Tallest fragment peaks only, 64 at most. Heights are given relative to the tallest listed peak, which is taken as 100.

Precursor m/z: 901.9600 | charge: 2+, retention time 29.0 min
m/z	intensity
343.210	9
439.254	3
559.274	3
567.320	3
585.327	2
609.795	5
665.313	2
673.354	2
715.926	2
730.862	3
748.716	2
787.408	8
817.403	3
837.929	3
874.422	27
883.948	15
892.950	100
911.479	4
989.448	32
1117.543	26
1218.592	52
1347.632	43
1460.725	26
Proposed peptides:
  QTLLETKDGGSTWNPR - 99%
Mods: none; Chemical formula: C77H123N23O27; Precursor mass error: +5.3 ppm; Bonds covered: 9 of 15; Neutral mass: 1801.905 Da; Residues whose order the peaks leave open: G10-R16
Identified fragments:
- 817.403: y7
- 874.422: y8
- 989.448: y9
- 1117.543: y10
- 559.274: y10++
- 1218.592: y11
- 609.795: y11++
- 1347.632: y12
- 1460.725: y13
- 730.862: y13++
- 787.408: y14++
- 837.929: y15++
- 585.327: b5
- 665.313: y12-H2O++
- 439.254: b4-NH3
- 567.320: b5-H2O
- 911.479: b8-H2O
- 892.950: precursor-H2O++

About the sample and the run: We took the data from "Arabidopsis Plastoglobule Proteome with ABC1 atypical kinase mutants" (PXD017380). Organism of origin: Arabidopsis thaliana. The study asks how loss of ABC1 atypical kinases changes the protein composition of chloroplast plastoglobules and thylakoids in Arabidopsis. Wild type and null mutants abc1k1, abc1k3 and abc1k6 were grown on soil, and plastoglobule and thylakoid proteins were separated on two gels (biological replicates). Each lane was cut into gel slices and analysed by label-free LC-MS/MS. Conditions of this sample: strain: Col-0; time: 2.5 weeks growth; medium: soil, 16 hour photoperiod. Proteolysis was carried out with trypsin. These spectra were measured on Q Exactive.